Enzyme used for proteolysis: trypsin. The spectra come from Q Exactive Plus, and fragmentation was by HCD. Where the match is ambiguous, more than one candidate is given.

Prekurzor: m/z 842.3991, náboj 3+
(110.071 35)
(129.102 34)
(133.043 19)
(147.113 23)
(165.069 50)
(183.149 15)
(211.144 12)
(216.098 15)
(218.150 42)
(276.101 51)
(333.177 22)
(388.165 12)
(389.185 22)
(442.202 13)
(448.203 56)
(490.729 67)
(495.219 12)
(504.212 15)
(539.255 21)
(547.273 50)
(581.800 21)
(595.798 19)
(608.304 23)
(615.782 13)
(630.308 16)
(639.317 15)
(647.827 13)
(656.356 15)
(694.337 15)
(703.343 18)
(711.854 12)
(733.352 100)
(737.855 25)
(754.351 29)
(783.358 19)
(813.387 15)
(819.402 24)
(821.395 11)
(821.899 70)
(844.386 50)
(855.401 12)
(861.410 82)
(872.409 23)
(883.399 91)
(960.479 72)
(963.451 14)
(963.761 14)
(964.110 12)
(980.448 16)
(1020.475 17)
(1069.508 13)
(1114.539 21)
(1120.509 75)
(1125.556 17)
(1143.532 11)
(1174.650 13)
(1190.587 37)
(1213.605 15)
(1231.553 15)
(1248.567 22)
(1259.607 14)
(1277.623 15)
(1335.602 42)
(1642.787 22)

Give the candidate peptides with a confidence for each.
M(+15.99)QLDLHEPPLSQC(+57.02)VQWVDDAK [99%]

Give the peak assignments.
y6 (733.35), b7 (883.40), y7 (861.41), y9 (1120.51), y8 (960.48), y14++ (821.90), b8++ (490.73), y4 (448.20), b2 (276.10), y7-NH3 (844.39), y5 (547.27), y2 (218.15), y11 (1335.60), b10 (1190.59), Imm-H (110.07), y1-H2O (129.10), b6 (754.35), b7-CH4SO (819.40), y1 (147.11), y14 (1642.79), y3 (333.18), b3 (389.19), y10 (1248.57), b9++ (539.26), b13++ (783.36), Imm-C(cam) (133.04), b10++ (595.80), b12++ (703.34), y19++ (1125.56), b11-H2O++ (630.31), b8 (980.45), b4 (504.21), y14-NH3++ (813.39), b11 (1277.62), int PL-CO (183.15), int SQ (216.10), b11++ (639.32), b12-H2O++ (694.34), b11-H2O (1259.61), b7++ (442.20), y10-H2O++ (615.78), int PL (211.14), int DLHE (495.22), a7 (855.40), int QC(+57.02)V (388.17)